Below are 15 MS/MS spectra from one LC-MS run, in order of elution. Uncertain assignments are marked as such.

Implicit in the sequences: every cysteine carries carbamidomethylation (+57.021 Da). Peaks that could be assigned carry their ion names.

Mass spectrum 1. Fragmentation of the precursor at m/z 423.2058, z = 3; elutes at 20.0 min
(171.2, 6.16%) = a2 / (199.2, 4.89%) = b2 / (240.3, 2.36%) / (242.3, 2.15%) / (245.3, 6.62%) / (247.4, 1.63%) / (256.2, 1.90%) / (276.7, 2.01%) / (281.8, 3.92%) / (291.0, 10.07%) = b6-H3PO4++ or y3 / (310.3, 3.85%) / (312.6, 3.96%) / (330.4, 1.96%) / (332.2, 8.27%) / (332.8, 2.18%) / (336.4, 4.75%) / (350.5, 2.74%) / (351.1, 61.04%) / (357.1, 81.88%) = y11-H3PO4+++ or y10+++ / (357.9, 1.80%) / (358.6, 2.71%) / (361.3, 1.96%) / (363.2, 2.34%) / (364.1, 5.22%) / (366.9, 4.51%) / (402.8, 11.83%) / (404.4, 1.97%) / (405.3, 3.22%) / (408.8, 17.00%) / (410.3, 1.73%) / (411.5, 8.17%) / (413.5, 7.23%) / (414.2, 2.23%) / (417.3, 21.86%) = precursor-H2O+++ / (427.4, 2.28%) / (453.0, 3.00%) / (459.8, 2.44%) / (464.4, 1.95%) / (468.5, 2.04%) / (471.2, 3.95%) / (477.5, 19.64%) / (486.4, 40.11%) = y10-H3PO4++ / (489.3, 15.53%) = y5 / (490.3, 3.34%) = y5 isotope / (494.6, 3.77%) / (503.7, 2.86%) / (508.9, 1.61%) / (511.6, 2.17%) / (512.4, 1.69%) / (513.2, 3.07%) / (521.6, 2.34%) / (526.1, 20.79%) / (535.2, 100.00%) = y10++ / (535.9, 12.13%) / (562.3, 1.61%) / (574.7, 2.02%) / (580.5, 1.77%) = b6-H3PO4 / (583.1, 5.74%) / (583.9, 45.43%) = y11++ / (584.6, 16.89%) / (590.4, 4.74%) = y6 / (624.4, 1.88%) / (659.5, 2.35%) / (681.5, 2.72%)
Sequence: TPGRVS[Phospho]TPTGSK 85%; alternatively TPGRVST[Phospho]PTGSK 10%
The peaks do not settle the modification site.

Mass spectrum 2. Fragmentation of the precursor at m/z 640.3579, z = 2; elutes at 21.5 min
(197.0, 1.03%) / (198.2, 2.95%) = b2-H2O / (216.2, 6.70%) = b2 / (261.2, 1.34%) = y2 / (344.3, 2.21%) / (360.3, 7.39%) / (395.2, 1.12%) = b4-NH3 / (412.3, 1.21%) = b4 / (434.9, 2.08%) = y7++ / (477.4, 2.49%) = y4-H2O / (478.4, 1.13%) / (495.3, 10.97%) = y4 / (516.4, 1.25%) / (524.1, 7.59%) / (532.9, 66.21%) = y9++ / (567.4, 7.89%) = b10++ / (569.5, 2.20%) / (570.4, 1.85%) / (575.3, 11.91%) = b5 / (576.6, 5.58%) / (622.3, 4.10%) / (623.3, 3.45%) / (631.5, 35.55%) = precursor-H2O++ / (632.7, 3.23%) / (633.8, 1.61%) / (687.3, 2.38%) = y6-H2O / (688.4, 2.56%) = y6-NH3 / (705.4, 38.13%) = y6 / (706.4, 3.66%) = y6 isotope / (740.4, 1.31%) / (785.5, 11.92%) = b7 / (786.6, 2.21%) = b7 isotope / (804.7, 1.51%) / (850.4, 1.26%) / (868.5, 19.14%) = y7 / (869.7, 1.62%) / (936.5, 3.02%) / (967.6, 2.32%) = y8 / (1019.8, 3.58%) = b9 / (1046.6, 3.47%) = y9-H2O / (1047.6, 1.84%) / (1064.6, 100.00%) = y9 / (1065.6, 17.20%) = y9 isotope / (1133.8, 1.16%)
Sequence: SKPVYPLPHNK 99%

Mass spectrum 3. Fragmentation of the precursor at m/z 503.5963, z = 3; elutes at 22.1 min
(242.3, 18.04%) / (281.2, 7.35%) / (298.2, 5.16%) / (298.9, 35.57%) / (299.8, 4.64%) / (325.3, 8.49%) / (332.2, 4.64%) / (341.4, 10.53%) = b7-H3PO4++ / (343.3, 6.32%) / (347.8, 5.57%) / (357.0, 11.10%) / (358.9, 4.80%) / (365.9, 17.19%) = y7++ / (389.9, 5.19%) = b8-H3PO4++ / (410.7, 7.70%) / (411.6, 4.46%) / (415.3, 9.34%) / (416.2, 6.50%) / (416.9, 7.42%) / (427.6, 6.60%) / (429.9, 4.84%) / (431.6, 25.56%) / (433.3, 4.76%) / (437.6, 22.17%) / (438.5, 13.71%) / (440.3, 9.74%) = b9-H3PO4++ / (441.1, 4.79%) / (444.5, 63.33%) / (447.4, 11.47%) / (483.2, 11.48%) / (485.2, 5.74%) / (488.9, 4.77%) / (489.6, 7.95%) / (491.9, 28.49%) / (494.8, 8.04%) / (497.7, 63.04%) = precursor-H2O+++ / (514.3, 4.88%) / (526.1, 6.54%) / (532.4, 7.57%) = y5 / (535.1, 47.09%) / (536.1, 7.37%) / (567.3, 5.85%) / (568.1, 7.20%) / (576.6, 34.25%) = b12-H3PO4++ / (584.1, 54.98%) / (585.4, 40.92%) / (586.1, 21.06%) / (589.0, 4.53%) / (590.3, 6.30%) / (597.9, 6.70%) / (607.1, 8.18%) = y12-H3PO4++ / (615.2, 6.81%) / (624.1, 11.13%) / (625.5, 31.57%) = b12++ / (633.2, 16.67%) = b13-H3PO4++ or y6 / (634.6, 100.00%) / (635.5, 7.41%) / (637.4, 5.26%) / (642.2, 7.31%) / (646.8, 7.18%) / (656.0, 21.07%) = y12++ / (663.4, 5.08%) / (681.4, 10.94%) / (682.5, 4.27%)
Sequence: TPGRVS[Phospho]TPTGSKLK 50%; alternatively TPGRVST[Phospho]PTGSKLK 25%; alternatively T[Phospho]PGRVSTPTGSKLK 15%
The peaks do not settle the modification site.

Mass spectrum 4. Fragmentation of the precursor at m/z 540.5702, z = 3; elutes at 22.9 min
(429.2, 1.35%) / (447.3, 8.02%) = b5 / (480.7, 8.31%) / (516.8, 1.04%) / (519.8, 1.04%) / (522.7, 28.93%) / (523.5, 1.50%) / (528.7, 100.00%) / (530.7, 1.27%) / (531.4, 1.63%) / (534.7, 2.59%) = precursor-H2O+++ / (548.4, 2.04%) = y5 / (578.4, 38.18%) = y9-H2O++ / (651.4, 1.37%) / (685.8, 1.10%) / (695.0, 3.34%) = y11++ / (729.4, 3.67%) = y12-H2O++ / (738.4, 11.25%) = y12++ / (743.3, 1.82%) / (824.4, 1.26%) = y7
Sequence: GSSSKW[Oxidation]M[Oxidation]EFQDSAK 40%

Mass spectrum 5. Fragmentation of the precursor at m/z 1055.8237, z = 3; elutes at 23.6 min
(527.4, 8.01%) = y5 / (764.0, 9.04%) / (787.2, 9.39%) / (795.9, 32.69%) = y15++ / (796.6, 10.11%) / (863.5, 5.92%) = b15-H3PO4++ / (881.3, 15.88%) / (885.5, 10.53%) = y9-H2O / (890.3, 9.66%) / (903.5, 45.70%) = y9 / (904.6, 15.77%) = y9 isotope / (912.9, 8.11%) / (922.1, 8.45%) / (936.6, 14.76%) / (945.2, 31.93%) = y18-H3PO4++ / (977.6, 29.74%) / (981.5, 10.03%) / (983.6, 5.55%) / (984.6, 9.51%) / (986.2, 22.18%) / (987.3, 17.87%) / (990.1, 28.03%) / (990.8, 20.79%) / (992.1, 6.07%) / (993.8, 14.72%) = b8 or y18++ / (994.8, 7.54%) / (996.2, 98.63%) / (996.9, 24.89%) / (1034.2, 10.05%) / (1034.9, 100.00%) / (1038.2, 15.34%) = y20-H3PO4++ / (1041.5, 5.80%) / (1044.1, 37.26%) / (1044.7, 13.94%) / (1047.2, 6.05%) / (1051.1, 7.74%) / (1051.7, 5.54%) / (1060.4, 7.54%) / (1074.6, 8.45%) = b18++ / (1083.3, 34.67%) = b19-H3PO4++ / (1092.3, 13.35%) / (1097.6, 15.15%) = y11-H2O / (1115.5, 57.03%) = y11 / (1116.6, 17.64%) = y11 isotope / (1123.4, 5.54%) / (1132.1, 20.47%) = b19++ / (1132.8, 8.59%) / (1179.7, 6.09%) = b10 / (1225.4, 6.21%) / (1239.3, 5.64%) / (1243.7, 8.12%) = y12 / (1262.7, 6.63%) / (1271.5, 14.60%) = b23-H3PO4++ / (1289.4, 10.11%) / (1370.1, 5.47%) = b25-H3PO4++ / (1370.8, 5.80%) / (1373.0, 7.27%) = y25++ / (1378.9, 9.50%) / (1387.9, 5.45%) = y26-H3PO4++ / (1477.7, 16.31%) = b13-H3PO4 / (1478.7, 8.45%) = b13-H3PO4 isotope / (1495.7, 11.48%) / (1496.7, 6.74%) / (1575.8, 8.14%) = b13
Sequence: HRKSQVQESVS[Phospho]NDTM[Oxidation]VKPDSSTTPTPGR 65%; alternatively HRKSQVQESVSNDT[Phospho]M[Oxidation]VKPDSSTTPTPGR 10%; alternatively HRKSQVQES[Phospho]VSNDTM[Oxidation]VKPDSSTTPTPGR 10%
The peaks do not settle the modification site.

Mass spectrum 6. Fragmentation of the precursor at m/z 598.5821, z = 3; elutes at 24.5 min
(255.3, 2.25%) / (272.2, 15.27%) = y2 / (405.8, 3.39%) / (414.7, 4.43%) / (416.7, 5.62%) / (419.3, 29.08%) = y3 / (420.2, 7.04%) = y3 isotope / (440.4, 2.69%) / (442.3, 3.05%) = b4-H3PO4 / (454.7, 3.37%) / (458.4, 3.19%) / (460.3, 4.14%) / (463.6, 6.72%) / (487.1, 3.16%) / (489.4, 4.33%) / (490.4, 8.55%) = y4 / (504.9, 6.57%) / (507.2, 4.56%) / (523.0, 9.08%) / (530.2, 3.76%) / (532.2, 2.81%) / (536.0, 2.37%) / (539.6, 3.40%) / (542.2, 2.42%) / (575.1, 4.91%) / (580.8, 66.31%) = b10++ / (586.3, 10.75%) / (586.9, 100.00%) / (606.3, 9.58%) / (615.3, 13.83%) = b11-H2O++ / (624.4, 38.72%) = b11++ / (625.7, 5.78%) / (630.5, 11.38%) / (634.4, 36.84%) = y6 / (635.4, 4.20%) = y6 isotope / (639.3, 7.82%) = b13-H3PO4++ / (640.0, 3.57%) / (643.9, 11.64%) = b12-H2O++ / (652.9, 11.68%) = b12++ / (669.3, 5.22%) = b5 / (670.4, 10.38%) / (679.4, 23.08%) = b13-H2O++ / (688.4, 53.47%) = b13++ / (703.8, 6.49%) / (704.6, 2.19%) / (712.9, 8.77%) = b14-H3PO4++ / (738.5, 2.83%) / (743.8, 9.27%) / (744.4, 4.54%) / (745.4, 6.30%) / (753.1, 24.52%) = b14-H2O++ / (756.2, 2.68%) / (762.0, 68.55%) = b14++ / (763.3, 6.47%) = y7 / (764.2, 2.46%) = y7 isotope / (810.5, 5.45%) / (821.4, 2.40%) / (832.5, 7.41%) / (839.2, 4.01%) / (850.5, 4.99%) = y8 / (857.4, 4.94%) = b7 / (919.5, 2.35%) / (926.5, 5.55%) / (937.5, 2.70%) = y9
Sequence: RSS[Phospho]EESTSSESGAFPR 45%; alternatively RS[Phospho]SEESTSSESGAFPR 40%; alternatively RSSEES[Phospho]TSSESGAFPR 5%
The peaks do not settle the modification site.

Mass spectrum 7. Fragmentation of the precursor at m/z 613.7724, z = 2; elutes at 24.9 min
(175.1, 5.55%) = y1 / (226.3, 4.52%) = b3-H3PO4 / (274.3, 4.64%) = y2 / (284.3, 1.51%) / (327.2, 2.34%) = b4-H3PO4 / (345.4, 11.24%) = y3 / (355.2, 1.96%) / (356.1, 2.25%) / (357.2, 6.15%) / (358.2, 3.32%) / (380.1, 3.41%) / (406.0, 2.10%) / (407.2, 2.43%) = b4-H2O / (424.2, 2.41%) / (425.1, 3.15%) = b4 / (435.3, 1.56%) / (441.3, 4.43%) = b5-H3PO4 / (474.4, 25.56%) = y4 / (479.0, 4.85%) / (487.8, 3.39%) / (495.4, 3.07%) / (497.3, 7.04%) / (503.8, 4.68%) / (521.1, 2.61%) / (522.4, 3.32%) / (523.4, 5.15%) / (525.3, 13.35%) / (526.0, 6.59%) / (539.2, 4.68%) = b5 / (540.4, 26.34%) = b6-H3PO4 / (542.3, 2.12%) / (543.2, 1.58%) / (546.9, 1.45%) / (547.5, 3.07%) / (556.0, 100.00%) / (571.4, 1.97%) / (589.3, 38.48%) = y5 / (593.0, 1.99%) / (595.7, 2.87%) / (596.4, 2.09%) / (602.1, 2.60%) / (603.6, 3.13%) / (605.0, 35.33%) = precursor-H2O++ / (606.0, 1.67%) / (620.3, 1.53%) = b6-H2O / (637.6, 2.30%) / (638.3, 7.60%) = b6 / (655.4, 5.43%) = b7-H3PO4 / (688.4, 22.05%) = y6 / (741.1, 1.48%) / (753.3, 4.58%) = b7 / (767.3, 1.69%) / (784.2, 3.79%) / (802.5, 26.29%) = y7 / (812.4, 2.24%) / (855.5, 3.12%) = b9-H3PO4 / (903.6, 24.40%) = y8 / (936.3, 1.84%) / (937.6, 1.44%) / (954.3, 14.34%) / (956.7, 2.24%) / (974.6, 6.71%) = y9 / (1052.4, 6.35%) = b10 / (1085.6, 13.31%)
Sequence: AT[Phospho]ATNVDEAVR 98%

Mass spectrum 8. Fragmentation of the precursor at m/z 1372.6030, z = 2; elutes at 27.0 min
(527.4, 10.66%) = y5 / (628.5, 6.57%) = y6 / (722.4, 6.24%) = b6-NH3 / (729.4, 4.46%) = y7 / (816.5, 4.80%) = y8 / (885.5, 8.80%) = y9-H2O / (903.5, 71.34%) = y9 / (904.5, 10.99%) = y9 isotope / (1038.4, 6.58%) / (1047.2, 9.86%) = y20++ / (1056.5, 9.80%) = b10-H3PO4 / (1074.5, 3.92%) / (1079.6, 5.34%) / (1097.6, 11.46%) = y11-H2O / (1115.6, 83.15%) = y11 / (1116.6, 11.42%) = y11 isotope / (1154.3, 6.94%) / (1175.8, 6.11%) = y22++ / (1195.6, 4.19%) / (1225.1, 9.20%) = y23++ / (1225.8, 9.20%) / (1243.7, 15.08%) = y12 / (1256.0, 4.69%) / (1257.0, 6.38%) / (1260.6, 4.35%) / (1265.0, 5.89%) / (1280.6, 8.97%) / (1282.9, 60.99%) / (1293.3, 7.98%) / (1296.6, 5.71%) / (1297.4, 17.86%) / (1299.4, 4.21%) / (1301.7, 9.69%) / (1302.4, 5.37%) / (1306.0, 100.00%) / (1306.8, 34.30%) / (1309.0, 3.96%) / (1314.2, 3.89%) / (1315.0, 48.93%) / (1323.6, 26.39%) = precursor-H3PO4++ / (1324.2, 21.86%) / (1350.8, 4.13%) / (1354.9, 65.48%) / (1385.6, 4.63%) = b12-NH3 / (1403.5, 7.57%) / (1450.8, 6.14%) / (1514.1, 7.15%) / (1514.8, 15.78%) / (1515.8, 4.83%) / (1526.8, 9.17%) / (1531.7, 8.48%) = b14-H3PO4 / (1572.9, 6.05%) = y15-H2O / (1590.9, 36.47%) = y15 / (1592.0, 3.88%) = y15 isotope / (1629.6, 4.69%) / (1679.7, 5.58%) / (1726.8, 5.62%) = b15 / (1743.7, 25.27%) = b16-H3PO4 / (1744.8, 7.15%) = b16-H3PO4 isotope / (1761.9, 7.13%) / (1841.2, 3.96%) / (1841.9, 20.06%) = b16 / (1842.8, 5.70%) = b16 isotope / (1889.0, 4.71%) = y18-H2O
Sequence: S[Phospho]QVQESVSNDTM[Oxidation]VKPDSSTTPTPGR 65%; alternatively SQVQES[Phospho]VSNDTM[Oxidation]VKPDSSTTPTPGR 15%; alternatively SQVQESVS[Phospho]NDTM[Oxidation]VKPDSSTTPTPGR 15%
The peaks do not settle the modification site.

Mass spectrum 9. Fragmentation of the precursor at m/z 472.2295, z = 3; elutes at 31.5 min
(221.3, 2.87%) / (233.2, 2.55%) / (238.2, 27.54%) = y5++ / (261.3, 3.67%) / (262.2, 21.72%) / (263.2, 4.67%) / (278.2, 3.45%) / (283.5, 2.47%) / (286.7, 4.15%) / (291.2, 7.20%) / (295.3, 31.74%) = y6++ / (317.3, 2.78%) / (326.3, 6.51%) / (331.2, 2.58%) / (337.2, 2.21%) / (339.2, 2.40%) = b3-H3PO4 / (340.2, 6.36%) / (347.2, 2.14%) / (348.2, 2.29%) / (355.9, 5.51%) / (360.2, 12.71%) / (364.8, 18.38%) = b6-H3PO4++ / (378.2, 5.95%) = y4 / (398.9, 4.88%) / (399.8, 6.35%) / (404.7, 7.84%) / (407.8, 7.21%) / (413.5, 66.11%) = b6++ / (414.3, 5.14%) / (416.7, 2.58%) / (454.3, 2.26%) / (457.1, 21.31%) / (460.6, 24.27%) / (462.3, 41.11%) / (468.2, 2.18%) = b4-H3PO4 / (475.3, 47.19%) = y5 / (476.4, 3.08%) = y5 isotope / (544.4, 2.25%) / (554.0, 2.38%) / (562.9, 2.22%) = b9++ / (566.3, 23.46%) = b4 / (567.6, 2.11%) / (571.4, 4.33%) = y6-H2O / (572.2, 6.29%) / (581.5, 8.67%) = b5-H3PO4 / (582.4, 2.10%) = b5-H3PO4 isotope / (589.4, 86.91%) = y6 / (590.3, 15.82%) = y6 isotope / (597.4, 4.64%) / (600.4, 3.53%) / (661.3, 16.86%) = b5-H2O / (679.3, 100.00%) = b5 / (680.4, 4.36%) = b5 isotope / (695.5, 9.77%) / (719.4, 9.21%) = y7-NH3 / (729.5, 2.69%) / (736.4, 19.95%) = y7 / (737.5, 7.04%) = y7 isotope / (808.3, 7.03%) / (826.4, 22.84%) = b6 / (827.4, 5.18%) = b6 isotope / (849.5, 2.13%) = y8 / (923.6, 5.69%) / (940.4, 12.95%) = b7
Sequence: RS[Phospho]LEIFNPSSGK 95%

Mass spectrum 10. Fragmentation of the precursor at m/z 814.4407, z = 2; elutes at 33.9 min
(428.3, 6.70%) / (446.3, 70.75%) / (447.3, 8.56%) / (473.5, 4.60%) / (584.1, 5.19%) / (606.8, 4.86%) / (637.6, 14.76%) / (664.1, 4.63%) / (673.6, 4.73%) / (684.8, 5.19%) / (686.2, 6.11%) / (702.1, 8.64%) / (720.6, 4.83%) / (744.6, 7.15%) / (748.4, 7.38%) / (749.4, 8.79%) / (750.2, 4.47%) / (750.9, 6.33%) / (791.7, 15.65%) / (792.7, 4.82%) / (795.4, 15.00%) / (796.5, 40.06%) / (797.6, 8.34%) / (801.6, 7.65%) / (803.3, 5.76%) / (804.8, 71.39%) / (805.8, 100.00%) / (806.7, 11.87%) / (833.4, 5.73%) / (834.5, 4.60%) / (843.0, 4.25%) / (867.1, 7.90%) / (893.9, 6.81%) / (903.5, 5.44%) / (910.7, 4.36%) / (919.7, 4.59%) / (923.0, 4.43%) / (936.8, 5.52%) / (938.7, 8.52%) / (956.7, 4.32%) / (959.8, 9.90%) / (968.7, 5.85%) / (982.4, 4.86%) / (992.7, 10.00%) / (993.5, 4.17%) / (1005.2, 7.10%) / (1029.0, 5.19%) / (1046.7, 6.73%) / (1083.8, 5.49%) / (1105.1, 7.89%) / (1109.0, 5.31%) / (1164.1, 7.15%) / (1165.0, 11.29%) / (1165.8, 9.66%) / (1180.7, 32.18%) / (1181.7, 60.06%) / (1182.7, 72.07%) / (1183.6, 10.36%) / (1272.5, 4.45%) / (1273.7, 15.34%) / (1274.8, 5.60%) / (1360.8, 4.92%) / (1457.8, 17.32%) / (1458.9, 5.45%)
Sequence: unassigned

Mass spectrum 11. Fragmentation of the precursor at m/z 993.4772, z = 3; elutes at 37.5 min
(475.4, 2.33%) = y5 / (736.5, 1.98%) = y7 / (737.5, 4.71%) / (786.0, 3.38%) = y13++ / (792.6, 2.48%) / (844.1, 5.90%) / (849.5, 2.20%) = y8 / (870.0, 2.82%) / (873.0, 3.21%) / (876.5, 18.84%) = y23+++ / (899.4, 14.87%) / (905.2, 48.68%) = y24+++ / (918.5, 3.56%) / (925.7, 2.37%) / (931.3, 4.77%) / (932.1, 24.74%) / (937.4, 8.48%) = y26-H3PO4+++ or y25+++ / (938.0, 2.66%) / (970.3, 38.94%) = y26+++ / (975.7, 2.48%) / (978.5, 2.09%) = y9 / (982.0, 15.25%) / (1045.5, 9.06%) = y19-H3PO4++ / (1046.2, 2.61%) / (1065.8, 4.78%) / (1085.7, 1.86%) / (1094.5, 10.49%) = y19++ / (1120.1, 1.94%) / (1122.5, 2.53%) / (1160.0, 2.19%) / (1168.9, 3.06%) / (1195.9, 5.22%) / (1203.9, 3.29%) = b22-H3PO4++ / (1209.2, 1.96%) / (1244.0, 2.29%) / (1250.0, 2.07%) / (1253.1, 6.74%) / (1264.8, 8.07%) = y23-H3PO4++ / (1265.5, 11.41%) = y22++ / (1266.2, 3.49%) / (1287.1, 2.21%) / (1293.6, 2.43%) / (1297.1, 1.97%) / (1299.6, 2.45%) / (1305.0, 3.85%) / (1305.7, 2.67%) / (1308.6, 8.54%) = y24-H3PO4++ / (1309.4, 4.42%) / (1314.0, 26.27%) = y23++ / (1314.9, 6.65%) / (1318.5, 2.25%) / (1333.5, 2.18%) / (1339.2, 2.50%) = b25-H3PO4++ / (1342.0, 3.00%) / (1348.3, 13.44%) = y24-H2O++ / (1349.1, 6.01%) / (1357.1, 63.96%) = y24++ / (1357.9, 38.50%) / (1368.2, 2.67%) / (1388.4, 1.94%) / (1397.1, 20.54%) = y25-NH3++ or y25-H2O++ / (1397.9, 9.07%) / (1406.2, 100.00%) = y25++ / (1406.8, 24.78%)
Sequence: APPSPLNDAESLSERRS[Phospho]LEIFNPSSGK 60%; alternatively APPSPLNDAES[Phospho]LSERRSLEIFNPSSGK 15%; alternatively APPSPLNDAESLS[Phospho]ERRSLEIFNPSSGK 10%
The peaks do not settle the modification site.

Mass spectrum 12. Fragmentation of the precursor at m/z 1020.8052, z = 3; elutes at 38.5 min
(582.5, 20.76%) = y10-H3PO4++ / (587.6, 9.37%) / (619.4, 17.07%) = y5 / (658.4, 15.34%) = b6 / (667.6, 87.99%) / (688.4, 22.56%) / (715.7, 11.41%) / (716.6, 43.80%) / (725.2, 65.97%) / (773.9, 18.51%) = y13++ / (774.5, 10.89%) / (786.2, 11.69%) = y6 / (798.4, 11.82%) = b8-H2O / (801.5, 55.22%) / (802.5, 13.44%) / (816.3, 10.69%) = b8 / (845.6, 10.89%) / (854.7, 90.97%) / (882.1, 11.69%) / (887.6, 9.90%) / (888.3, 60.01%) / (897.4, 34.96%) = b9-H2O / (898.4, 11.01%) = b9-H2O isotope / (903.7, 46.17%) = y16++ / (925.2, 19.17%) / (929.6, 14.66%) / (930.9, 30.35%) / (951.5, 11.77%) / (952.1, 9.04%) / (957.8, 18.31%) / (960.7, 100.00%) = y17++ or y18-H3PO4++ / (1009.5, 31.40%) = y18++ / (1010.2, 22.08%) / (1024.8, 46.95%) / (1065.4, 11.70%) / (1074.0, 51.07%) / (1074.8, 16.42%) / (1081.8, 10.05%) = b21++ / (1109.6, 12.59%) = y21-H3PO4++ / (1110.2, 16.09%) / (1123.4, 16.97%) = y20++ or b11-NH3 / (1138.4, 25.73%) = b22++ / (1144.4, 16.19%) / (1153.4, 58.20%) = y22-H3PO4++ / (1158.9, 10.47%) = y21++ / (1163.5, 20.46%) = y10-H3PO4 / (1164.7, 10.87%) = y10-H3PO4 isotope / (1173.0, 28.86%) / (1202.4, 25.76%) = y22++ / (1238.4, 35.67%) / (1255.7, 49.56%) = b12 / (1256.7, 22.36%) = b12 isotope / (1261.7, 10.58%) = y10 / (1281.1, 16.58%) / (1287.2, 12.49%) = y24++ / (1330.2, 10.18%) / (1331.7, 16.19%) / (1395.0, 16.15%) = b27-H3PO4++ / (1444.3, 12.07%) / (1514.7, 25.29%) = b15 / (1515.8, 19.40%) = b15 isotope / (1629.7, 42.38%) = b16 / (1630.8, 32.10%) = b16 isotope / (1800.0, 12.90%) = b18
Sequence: TAEWGLSAVKPDSGDDGISFKLS[Phospho]SEVER 75%; alternatively TAEWGLSAVKPDSGDDGISFKLSS[Phospho]EVER 20%
The peaks do not settle the modification site.

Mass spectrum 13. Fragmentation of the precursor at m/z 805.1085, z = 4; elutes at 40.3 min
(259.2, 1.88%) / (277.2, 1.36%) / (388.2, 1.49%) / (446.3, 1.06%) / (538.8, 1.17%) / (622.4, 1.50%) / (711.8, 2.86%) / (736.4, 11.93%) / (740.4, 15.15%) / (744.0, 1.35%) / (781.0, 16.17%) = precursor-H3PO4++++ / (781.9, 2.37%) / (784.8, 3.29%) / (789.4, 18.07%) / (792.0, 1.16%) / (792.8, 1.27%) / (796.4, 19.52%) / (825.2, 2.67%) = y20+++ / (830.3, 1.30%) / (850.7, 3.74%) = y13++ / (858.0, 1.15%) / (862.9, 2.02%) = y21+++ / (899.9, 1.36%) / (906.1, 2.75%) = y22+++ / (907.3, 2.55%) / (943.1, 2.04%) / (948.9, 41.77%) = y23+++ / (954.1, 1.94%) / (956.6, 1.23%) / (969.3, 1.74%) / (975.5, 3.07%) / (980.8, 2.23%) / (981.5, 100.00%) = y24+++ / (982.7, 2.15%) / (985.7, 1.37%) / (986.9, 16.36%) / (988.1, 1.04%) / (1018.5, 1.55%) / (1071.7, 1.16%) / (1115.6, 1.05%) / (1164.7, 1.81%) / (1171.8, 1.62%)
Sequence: M[Oxidation]EPEELMLSTEVIGQRDS[Phospho]WDLSDRER 70%; alternatively MEPEELM[Oxidation]LSTEVIGQRDS[Phospho]WDLSDRER 10%
The peaks do not settle the modification site.

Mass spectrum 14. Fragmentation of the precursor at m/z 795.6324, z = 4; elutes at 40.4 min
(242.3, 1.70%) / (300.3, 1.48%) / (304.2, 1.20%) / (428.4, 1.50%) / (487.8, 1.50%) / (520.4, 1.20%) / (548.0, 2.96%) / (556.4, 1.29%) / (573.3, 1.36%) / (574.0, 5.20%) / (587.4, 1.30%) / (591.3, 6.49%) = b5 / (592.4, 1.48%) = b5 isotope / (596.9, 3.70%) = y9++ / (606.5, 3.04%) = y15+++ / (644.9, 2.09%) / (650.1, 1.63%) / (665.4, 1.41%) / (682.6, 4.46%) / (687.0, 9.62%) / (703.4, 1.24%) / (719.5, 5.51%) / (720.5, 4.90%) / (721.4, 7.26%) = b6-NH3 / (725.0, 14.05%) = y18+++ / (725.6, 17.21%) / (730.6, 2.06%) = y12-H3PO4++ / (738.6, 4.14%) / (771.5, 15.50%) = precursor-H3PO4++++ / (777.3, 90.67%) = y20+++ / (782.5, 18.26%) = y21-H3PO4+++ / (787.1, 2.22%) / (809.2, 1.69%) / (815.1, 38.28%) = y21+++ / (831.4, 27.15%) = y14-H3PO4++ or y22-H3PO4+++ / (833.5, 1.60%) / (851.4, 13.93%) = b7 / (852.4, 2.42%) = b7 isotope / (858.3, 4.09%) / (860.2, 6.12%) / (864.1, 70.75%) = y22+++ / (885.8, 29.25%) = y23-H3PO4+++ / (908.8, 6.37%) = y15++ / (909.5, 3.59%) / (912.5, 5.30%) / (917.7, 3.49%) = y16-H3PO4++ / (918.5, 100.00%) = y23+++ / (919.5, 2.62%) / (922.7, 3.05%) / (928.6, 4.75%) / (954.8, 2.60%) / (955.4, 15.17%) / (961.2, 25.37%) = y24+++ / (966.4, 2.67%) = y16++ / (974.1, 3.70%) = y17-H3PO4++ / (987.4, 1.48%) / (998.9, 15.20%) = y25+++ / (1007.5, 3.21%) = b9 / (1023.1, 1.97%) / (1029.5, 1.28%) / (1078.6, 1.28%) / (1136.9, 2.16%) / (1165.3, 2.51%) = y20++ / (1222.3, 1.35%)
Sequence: GELQYFIGVQLDGSDHVEPLQNRLS[Phospho]ER 65%; alternatively GELQYFIGVQLDGS[Phospho]DHVEPLQNRLSER 15%
The peaks do not settle the modification site.

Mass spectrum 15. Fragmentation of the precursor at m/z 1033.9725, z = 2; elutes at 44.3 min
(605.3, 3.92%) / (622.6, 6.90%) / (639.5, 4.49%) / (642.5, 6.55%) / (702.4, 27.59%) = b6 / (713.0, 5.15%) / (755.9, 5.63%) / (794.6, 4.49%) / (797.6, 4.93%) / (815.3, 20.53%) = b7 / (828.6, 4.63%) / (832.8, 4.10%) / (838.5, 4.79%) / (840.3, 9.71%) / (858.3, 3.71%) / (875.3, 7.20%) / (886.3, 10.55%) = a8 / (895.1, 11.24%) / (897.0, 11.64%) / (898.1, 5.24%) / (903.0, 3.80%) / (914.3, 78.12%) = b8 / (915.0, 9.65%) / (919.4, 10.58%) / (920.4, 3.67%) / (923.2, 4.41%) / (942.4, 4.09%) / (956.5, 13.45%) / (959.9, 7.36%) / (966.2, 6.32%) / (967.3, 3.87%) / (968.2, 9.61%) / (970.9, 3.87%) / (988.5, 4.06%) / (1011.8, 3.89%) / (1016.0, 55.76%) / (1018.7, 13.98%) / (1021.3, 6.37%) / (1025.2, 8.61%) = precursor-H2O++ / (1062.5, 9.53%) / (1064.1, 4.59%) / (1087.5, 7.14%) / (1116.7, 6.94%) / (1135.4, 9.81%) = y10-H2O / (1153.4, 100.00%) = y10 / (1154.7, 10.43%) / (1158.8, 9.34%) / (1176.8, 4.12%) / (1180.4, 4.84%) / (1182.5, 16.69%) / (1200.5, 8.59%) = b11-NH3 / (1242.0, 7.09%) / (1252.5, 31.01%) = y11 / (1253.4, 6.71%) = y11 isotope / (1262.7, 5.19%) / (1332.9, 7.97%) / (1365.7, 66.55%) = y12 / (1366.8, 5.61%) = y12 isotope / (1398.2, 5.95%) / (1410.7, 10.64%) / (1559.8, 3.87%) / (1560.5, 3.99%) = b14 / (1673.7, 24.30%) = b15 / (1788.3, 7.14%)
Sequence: WEDDGVLVN[Deamidated]STDLDIDLF 85%

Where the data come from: The material is from Arabidopsis thaliana. The study examines autophosphorylation sites of recombinant Arabidopsis phototropin2 (Phot2). Wild-type Phot2 or a kinase-dead derivative (Phot2-DN) was incubated with ATP under different conditions, such as blue light or darkness, and then analysed for phosphorylation. Conditions of this sample: material: recombinant phototropin2 protein; genotype: wild type Phot2. Cleaved with trypsin. Precursors were fragmented using CID; instrument: LTQ Orbitrap. Fragment tolerance: 0.5 m/z.